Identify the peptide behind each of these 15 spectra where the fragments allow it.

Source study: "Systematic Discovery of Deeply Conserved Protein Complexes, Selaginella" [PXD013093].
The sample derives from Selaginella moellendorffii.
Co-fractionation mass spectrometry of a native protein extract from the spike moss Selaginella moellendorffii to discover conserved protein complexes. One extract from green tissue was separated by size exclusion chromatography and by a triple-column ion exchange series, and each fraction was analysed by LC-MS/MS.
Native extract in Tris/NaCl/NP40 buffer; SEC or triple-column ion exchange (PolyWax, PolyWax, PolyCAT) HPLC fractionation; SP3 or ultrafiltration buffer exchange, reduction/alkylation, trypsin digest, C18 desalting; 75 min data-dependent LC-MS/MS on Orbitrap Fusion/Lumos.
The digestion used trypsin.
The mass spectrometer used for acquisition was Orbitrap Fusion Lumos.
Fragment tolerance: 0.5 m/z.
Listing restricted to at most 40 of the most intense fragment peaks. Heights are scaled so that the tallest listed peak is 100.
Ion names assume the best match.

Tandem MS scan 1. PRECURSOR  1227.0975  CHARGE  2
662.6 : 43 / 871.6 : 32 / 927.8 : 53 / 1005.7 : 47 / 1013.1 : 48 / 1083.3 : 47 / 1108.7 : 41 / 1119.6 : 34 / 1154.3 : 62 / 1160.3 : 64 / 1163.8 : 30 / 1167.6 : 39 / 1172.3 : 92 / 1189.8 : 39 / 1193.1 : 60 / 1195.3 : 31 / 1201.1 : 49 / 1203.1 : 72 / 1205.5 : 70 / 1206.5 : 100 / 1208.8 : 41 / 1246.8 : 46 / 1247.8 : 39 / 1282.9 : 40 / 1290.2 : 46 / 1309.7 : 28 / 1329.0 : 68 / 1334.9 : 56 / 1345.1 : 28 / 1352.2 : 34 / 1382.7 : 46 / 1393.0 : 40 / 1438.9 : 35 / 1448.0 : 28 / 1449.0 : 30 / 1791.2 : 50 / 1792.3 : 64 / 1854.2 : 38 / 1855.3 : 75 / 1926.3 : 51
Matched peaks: y6 = 662.6, y9 = 1005.7, y10 = 1119.6, y11 = 1282.9, y16 = 1854.2, y16^2 = 927.8, b13 = 1448.0, b16 = 1791.2, b13+i = 1449.0, b16+i = 1792.3
Plausible peptides:
1. VSELVAPEAHHYNPFVSPESDK as its M+1 isotope 0.45
2. another sequence or form 0.55

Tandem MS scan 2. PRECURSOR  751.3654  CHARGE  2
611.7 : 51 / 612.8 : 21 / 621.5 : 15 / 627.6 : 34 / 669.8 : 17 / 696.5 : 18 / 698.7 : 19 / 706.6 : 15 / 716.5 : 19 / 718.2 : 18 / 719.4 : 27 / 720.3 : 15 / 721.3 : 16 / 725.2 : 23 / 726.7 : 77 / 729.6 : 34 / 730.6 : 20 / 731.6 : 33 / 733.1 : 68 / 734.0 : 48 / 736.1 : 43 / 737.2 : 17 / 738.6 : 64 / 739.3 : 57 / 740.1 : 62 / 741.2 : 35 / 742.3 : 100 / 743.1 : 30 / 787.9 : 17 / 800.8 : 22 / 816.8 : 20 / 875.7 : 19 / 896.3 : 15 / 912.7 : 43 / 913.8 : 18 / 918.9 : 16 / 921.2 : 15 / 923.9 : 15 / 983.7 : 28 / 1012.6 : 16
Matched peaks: no assignments
Plausible peptides: unknown

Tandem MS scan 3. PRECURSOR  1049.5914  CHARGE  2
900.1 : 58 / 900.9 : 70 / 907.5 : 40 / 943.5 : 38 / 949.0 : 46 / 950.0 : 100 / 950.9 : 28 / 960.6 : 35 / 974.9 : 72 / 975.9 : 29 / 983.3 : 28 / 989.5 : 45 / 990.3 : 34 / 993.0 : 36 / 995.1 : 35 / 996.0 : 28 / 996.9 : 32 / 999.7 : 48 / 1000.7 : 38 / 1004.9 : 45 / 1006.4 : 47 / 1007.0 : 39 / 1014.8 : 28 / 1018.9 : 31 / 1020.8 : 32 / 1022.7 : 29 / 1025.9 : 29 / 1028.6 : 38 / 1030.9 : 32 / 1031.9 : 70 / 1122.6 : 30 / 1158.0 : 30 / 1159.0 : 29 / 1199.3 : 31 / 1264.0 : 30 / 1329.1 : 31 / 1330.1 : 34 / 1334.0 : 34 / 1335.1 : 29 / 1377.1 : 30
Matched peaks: no assignments
Plausible peptides:
1. VLIVNTNSGGHAVIGFWLAK as its M+2 isotope 0.15
2. VLIVNTN(deam)SGGHAVIGFWLAK as its M+1 isotope 0.10
3. VLIVN(deam)TNSGGHAVIGFWLAK as its M+1 isotope 0.10
4. another sequence or form 0.65
The 1 Da shift has two readings: isotope or deamidation.

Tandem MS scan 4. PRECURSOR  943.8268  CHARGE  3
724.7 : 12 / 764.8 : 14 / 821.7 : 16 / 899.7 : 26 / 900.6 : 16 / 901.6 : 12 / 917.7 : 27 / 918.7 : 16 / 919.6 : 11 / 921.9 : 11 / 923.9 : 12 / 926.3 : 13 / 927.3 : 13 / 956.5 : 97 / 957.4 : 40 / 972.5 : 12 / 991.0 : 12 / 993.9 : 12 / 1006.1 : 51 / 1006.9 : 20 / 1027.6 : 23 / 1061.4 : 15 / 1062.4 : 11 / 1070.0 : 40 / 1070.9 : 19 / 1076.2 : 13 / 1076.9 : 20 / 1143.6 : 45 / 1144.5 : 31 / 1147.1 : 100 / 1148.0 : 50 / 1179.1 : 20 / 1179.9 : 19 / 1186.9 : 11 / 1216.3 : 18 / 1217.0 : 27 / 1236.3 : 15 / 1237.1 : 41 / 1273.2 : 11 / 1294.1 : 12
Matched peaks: y6 = 764.8, y7 = 821.7, y9 = 993.9, y13^2 = 724.7, y17^2 = 956.5, y19^2 = 1070.0, y21^2 = 1179.1, y22^2 = 1236.3, b8 = 917.7, b8+i = 918.7
Plausible peptides:
1. ENIDAFQVPRPLPEEVTAGVEEIFK as its M+2 isotope 0.25
2. ENIDAFQ(deam)VPRPLPEEVTAGVEEIFK as its M+1 isotope 0.25
3. another sequence or form 0.50
The 1 Da shift has two readings: isotope or deamidation.

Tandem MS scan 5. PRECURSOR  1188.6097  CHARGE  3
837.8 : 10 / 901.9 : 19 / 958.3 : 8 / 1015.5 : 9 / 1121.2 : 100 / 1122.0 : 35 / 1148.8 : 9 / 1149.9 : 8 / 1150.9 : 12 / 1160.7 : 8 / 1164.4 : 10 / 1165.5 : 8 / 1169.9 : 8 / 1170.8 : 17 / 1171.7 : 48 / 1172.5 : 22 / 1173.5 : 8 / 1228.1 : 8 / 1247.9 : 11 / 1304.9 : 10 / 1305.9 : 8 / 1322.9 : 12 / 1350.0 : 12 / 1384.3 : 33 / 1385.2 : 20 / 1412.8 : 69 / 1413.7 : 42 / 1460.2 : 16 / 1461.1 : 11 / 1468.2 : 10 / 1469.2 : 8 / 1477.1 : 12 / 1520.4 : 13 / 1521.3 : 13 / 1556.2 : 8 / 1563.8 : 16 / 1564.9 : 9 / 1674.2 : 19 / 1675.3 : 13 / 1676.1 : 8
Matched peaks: y13 = 1350.0, y19^2 = 1015.5, y22^2 = 1171.7, y26^2 = 1384.3, y27^2 = 1412.8, y28^2 = 1477.1, y29^2 = 1520.4, y30^2 = 1563.8, b13 = 1322.9, b13-H2O = 1304.9, y21^2 or y32^3 = 1121.2, b13-H2O+i = 1305.9
Plausible peptides:
1. MASFSSQGPNTLTPDILKPDITGPGMN(deam)ILAAFTR as its M+1 isotope 0.50
2. another sequence or form 0.50

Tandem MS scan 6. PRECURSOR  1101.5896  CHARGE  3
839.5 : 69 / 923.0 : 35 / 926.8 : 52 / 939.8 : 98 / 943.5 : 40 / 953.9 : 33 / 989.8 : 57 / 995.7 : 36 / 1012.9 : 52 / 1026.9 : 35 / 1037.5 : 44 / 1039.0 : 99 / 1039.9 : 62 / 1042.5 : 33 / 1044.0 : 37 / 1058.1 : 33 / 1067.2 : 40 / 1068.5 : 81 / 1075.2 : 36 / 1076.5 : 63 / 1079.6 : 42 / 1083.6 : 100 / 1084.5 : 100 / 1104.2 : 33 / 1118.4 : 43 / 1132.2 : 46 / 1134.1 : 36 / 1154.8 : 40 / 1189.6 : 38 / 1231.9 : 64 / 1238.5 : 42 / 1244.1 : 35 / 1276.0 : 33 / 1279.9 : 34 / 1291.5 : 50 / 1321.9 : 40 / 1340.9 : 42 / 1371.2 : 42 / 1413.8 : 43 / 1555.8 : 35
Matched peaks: y7 = 839.5, y8 = 926.8, y26^2 = 1413.8, b17^2 = 939.8, b19^2 = 1039.0, b20^2 = 1067.2, b11 or b23^2 = 1231.9
Plausible peptides:
1. VVEFQVTPIMSTYLVAVVVGELSYLEGTTR as its M+2 isotope 0.40
2. another sequence or form 0.60

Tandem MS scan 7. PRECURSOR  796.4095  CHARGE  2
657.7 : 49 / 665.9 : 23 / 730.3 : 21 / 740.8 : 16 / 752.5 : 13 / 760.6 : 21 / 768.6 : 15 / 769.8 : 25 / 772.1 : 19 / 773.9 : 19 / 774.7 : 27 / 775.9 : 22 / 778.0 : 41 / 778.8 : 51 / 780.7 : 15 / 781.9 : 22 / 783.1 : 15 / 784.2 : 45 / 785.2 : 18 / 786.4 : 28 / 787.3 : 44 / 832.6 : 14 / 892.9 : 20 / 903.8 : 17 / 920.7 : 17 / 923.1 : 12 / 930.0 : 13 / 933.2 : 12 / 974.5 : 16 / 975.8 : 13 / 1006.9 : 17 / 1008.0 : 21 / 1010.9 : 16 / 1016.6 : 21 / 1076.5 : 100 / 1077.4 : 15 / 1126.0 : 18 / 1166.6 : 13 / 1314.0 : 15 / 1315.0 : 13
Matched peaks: y8 = 832.6, y10 = 974.5, y13^2 = 657.7, prec-H2O^2 = 787.3
Plausible peptides:
1. NYPLEAAGDSIEIAK as its M+1 isotope 0.45
2. another sequence or form 0.55

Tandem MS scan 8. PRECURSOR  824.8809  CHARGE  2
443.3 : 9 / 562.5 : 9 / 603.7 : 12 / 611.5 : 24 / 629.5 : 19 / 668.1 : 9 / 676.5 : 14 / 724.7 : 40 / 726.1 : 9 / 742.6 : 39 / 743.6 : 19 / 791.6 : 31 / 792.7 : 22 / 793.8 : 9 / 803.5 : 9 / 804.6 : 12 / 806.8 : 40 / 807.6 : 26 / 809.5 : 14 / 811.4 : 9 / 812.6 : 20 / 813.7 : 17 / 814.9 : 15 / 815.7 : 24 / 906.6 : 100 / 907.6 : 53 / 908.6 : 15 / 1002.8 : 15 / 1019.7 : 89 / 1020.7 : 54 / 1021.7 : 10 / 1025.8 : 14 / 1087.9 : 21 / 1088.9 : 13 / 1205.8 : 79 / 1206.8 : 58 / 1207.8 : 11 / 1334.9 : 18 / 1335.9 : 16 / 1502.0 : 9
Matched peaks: y5 = 562.5, y6 = 676.5, y7 = 791.6, y8 = 906.6, y9 = 1019.7, y10 = 1205.8, y10^2 = 603.7, y11 = 1334.9, y11^2 = 668.1, b4 = 443.3, b5 = 629.5, b6 = 742.6, b5-H2O = 611.5, y12^2 or b6-H2O = 724.7, b13 or y13-NH3 = 1502.0, prec-H2O^2 = 815.7, b6+i = 743.6, y8+i = 907.6, y9+i = 1020.7, y10+i = 1206.8, y11+i = 1335.9
Plausible peptides:
1. EALEWLDDNNTAEK as its M+1 isotope 0.99
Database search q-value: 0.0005 | Stretches of unproven order: E1-L3, N10-K14

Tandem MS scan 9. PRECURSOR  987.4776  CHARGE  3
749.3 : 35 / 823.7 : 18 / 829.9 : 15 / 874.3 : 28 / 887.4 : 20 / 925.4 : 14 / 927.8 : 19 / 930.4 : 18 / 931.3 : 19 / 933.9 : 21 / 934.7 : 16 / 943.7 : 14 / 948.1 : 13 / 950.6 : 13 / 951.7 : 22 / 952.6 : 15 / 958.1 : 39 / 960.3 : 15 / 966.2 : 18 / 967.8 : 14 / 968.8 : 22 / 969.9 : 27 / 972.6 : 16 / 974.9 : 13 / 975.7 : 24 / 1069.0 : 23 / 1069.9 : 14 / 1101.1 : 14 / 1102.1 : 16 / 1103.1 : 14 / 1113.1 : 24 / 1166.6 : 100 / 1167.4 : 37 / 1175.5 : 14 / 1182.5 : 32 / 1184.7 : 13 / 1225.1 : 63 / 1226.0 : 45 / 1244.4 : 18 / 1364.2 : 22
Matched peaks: b10 = 931.3, b18^2 = 874.3, b21^2 = 1069.0, b17-H2O^2 = 829.9, y23^2 or b24^2 = 1184.7
Plausible peptides:
1. AGSSMSAPIESN(deam)LDDTVALLYSSGTTGVSK as its M+1 isotope 0.45
2. another sequence or form 0.55

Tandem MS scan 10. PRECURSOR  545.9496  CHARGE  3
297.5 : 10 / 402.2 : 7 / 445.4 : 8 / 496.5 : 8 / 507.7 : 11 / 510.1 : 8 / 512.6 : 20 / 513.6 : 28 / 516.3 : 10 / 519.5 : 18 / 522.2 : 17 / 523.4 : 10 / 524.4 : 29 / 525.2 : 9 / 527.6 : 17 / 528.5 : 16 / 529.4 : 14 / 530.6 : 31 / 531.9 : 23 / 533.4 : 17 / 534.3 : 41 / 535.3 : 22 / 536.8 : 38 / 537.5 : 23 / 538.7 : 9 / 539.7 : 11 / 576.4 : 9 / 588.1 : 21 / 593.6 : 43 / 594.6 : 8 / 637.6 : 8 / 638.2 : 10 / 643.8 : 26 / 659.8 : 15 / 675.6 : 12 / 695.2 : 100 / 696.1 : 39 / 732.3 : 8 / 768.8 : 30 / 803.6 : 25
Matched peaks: y4 = 496.5, y5 = 593.6, y7 = 803.6, y7^2 = 402.2, y10^2 = 530.6, y11^2 = 588.1, y12^2 = 637.6, y13^2 = 695.2, y14^2 = 768.8, b5 or y5-NH3 = 576.4, prec-H2O^3 = 539.7, y5+i = 594.6
Plausible peptides:
1. VM(ox)DVDAGKPLPPHSR as its M+1 isotope 0.99
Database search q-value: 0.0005 | Protein: 4-coumarate--CoA ligase (SELMODRAFT_268211, D8S6U1) | Position in protein: 354-368 | Organism: Selaginella moellendorffii | Stretches of unproven order: A6-K8, P9-L10, P12-R15

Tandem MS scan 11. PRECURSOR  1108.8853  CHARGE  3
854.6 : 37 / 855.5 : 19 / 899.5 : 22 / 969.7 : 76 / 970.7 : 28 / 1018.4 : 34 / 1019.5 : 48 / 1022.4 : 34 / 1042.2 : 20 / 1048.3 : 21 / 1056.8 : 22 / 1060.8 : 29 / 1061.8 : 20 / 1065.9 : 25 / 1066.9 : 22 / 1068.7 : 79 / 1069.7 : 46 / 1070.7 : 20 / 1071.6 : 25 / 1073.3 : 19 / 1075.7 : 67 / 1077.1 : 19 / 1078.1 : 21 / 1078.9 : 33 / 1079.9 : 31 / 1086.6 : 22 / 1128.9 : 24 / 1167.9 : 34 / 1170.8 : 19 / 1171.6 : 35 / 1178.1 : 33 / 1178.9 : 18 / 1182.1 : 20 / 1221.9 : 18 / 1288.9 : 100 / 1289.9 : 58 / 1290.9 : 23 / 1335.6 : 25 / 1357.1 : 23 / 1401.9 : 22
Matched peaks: y8 = 854.6, y10 = 1068.7, y11 = 1167.9, y20^2 = 1018.4, b9 = 1075.7, b11 = 1288.9, b19^2 = 1022.4, b20^2 = 1078.9, b22^2 = 1178.1, y9 or y19^2 = 969.7, y8+i = 855.5, y10+i = 1069.7, b11+i = 1289.9
Plausible peptides:
1. DISPALEWYNVPEGTVSLALVVDDPDAPDPK as its M+2 isotope 0.30
2. DISPALEWYN(deam)VPEGTVSLALVVDDPDAPDPK as its M+1 isotope 0.25
3. another sequence or form 0.45
The 1 Da shift has two readings: isotope or deamidation.

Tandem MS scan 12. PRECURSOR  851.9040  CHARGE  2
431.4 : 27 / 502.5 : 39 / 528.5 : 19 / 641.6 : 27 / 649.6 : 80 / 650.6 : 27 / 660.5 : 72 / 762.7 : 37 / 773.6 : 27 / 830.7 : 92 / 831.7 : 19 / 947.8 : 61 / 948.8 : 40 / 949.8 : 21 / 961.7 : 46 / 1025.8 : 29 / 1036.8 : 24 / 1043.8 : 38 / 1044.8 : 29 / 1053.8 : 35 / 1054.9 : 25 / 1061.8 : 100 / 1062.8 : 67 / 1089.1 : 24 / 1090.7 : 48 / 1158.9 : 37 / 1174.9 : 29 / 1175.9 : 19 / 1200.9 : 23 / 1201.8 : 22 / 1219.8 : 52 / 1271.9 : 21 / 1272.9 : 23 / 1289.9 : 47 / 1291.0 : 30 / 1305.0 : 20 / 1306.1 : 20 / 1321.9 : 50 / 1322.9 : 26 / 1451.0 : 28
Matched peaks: y5 = 660.5, y6 = 773.6, y7 = 830.7, y8 = 961.7, y9 = 1090.7, y10 = 1219.8, b10 = 1043.8, b11 = 1158.9, b12 = 1321.9, b13 = 1451.0, y4-NH3 = 528.5, b10-H2O = 1025.8, y7+i = 831.7, b10+i = 1044.8, b12+i = 1322.9
Plausible peptides:
1. VSIALEEMGLDYEPH 0.99
Precursor mass error: +0.9 ppm | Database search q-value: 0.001 | Termini: one end was not made by the enzyme | Stretches of unproven order: V1-L5, P14-H15

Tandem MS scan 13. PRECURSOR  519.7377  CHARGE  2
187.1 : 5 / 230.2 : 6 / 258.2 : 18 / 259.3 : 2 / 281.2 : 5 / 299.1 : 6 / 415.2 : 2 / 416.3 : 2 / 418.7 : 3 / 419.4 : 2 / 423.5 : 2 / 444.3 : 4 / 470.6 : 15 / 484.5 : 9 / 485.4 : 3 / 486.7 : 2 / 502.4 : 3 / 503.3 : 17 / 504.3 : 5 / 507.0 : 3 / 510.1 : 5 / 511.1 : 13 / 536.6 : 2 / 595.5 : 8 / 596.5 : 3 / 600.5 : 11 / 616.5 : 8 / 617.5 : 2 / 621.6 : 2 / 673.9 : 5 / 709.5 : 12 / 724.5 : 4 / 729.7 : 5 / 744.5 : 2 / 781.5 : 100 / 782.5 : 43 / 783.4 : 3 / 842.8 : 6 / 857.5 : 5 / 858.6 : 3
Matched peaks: y4 = 595.5, y5 = 724.5, y6 = 781.5, y7^2 = 484.5, b2 = 258.2, b4 = 444.3, b6 = 744.5, b7 = 857.5, a2 = 230.2, prec-H2O^2 = 511.1, y4+i = 596.5, y6+i = 782.5, b7+i = 858.6
Plausible peptides:
1. AWGEYHIY 0.99
Precursor mass error: +0.2 ppm | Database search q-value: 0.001 | Termini: one end was not made by the enzyme | Stretches of unproven order: Y5-H6

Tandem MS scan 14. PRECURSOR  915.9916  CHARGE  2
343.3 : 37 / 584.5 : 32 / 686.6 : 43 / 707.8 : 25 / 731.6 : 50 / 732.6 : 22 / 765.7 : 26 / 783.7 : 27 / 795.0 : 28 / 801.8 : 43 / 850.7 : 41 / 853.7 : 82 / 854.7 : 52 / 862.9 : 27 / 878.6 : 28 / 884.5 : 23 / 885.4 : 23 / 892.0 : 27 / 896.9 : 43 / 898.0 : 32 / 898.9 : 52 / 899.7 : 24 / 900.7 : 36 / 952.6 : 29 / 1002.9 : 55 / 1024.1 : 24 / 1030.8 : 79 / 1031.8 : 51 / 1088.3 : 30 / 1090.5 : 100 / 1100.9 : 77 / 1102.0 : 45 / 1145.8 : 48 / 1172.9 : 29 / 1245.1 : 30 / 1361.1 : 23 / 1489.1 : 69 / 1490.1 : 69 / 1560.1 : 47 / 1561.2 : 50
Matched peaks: y3 = 343.3, y5 = 584.5, y6 = 731.6, y8 = 1030.8, y10 = 1245.1, b8 = 801.8, b10 = 1100.9, b12 = 1361.1, b13 = 1489.1, b14 = 1560.1, b8-H2O = 783.7, b9-H2O = 896.9, y6+i = 732.6, b9-H2O+i = 898.0, y8+i = 1031.8, b10+i = 1102.0, b13+i = 1490.1, b14+i = 1561.2
Plausible peptides:
1. VESALSTILWM(ox)IQAPR 0.55
2. another sequence or form 0.45

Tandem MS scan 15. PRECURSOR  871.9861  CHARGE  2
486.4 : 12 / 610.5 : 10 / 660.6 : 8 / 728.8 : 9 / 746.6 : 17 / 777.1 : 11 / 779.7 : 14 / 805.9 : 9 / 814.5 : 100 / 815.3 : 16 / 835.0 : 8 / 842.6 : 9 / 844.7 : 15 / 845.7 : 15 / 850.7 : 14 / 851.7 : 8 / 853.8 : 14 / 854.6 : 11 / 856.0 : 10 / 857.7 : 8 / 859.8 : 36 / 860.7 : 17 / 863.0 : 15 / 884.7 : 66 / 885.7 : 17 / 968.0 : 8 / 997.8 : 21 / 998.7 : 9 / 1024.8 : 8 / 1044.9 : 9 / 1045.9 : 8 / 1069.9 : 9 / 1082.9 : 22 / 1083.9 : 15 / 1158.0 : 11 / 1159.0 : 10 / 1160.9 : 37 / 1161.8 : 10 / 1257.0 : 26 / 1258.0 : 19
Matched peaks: y5 = 660.6, y7 = 844.7, y9 = 1044.9, y10 = 1158.0, y11 = 1257.0, b4 = 486.4, b10 = 1082.9, prec-H2O^2 = 863.0, b10+i = 1083.9, y10+i = 1159.0, y11+i = 1258.0
Plausible peptides:
1. DRVDVLAEALPFIQR as its M+1 isotope 0.50
2. another sequence or form 0.50